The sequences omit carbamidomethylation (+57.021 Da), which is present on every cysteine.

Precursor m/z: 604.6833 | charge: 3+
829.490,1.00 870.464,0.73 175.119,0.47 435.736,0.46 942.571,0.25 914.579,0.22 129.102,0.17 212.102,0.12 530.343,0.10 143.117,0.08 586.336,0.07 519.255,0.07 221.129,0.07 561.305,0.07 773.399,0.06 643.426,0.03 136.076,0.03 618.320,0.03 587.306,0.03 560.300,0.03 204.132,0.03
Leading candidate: RILFLEGIPNVQDLGK
Conf.: medium
Next best: RILFLEGLPNVQDLGK - very low
These differ only by I and L, which have the same mass.
Precursor neutral mass: 1811.028 Da
Identified fragments (best match): 829.490: b7, 870.464: y8, 435.736: y8^2, 942.571: b8, 914.579: a8, 129.102: y1-H2O, 212.102: int(PN), 530.343: b4, 643.426: b5, 560.300: y5, 204.132: y2

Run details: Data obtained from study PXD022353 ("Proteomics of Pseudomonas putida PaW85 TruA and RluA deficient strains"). Sampled organism(s): Pseudomonas putida KT2440. Sample conditions: strain: PaW85 (KT2440 isogenic); material: whole cells; genotype: wild type; medium: M9 glucose + casamino acids; time: mid-log phase. The digest was prepared with trypsin. Source instrument: LTQ Orbitrap XL.